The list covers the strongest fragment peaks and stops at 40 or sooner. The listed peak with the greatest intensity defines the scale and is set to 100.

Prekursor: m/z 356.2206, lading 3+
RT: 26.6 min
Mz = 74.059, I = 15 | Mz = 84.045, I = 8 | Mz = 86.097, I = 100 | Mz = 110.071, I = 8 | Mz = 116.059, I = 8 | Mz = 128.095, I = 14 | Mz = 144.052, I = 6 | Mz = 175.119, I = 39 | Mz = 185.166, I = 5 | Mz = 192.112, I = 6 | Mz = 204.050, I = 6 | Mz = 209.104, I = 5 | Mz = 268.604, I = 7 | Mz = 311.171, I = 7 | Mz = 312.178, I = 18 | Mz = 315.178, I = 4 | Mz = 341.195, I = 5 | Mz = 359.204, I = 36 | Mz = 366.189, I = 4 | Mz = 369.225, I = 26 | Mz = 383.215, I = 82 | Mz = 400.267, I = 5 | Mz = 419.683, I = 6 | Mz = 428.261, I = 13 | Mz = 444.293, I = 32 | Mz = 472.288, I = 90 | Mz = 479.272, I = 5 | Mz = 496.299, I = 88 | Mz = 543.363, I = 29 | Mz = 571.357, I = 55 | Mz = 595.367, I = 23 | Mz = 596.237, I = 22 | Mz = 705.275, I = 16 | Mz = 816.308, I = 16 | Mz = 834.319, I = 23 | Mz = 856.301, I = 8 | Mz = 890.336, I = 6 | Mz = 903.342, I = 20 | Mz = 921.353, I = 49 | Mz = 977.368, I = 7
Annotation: {"74.059": "Imm-T", "86.097": "Imm-L/I", "110.071": "Imm-H", "175.119": "y1", "192.112": "y3++", "209.104": "int. AH", "312.178": "y2", "341.195": "b3-H2O", "359.204": "b3", "366.189": "y3-NH3", "383.215": "y3", "444.293": "a4", "472.288": "b4", "479.272": "y4-NH3", "496.299": "y4", "543.363": "a5", "571.357": "b5", "595.367": "y5"}
Leading candidate: RTTIVIAHR
Confidence in the match: 0.99
Mods: none | Chemical formula: C46H83N17O12 | Precursor error: -0.7 ppm | Share of listed intensity explained: 70% | Cleavages seen: 6 of 8 | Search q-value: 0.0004 | Measured neutral mass: 1065.640 Da | Residues whose order the peaks leave open: R1-T3

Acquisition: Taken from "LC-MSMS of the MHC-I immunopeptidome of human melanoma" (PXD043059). The sample was prepared from Homo sapiens. Sample conditions: extract: MHC class I immunoprecipitated peptides. No protease digestion was performed before the peptides were measured. Instrument used: orbitrap.